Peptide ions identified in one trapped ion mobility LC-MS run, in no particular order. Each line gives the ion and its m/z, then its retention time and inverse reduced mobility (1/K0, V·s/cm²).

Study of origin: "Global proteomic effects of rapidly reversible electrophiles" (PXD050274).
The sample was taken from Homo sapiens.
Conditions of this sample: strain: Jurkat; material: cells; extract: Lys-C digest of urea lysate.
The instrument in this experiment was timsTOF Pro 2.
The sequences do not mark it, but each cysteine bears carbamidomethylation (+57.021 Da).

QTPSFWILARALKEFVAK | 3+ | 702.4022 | 50.3 min | 0.912
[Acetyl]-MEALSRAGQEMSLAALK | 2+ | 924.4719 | 45.6 min | 1.202
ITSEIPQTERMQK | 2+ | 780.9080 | 21.8 min | 1.017
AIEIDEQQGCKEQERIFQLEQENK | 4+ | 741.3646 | 31.2 min | 0.917
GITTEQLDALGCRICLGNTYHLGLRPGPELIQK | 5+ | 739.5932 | 39.6 min | 0.982
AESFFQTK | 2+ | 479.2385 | 27.1 min | 0.781
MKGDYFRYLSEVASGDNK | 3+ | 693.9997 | 35.1 min | 0.859
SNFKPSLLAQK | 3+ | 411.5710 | 25.6 min | 0.728
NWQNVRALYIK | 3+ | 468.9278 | 31.1 min | 0.756
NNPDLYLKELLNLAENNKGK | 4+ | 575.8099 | 43.0 min | 0.806
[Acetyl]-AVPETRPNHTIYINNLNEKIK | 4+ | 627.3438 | 29.1 min | 0.884
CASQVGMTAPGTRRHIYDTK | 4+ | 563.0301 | 19.6 min | 0.819
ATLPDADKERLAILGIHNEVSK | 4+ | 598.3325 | 31.8 min | 0.865
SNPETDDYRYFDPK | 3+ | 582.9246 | 27.6 min | 0.827
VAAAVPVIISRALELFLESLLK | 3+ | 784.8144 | 56.8 min | 1.020
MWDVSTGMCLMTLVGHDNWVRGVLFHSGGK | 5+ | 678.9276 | 49.3 min | 0.894
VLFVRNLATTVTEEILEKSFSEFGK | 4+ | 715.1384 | 53.4 min | 0.901
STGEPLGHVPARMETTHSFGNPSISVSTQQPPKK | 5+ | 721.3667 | 27.3 min | 0.970
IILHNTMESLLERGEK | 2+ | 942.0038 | 32.6 min | 1.156
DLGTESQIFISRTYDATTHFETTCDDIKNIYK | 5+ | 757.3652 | 43.3 min | 0.959
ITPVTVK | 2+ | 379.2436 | 21.2 min | 0.720
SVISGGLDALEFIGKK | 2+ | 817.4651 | 41.3 min | 1.112
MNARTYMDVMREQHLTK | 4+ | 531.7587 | 28.1 min | 0.756
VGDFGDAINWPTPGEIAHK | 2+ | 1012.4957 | 38.5 min | 1.169
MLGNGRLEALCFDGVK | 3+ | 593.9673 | 35.1 min | 0.827
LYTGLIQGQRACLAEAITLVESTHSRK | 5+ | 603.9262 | 40.9 min | 0.856
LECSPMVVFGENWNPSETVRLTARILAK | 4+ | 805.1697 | 47.8 min | 1.006
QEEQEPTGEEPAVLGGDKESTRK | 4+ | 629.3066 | 21.5 min | 0.860
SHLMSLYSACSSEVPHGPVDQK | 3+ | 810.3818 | 28.8 min | 0.991
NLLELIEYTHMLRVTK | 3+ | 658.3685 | 44.2 min | 0.853
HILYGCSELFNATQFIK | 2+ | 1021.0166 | 40.8 min | 1.169
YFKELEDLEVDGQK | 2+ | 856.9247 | 32.7 min | 1.080
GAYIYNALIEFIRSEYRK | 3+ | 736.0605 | 48.4 min | 0.944